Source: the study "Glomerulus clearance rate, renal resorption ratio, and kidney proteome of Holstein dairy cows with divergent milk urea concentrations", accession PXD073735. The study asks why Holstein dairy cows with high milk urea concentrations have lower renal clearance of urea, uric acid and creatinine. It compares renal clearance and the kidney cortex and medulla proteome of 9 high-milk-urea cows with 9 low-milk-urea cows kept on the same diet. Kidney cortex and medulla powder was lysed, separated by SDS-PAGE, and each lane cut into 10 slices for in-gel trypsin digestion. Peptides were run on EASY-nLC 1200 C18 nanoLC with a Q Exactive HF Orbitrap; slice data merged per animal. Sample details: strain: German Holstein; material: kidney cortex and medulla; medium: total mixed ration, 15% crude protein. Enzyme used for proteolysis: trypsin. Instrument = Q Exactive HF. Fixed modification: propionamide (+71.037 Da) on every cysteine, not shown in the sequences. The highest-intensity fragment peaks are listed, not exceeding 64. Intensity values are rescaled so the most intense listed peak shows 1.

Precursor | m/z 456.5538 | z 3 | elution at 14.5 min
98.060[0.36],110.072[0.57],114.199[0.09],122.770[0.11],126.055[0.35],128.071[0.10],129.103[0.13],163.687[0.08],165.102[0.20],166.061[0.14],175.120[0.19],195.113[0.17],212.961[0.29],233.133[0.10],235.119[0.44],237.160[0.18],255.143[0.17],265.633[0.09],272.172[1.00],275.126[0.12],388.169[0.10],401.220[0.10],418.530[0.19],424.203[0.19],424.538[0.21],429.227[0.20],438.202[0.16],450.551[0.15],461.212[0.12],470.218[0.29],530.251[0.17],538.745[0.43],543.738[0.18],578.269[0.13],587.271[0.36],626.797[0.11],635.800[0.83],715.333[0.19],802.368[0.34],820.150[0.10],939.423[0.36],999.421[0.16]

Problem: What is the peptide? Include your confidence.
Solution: PPPHHSGQEEPR
P(correct): 0.99
Other possibilities: none

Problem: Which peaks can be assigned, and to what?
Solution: imm(H) = 110.072; y1 = 175.120; b2 = 195.113; internal-PH = 235.119; y2-NH3 = 255.143; y4++ = 265.633; y2 = 272.172; internal-HH = 275.126; y3 = 401.220; y11+++ = 424.203; y11+++ isotope = 424.538; b4 = 429.227; precursor-H2O+++ = 450.551; y8-H2O++ = 461.212; y8++ = 470.218; y4 = 530.251; y9++ = 538.745; y10-H2O++ = 578.269; y10++ = 587.271; y11-H2O++ = 626.797; y11++ = 635.800; y6 = 715.333; y7 = 802.368; y8 = 939.423